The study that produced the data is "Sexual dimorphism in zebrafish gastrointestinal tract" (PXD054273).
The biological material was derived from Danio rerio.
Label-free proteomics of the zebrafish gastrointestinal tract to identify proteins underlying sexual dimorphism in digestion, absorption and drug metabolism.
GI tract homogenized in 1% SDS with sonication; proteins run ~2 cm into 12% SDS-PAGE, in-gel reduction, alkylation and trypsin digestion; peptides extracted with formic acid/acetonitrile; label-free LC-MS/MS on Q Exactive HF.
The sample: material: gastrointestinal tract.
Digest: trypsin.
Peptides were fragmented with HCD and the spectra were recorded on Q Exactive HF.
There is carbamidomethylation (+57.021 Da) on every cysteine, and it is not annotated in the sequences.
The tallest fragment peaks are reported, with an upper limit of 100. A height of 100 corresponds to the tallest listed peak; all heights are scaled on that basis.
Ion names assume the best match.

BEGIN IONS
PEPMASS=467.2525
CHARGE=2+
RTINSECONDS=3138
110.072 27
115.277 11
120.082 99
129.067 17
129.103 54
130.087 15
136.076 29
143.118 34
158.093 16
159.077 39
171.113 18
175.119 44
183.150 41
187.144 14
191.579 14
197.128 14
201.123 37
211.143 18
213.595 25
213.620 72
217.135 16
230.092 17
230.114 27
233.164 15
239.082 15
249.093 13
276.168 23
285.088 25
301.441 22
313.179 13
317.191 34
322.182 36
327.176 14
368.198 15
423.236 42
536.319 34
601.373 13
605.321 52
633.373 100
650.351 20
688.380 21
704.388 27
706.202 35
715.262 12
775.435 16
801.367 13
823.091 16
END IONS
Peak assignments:
- 175.119: y1
- 605.321: y4
- 704.388: y5
- 775.435: y6
- 159.077: b2
- 230.114: b3
- 158.093: y1-NH3
Hits:
1. TGAVWLMR	good, 95%
PTMs: none
Elemental formula: C42H68N12O10S
Monoisotopic mass: 932.4902 Da
Error: +0.3 ppm
Bond coverage: 4 of 7
Precursor neutral mass: 932.490 Da
Residues the ladder does not order: T1-G2, W5-M7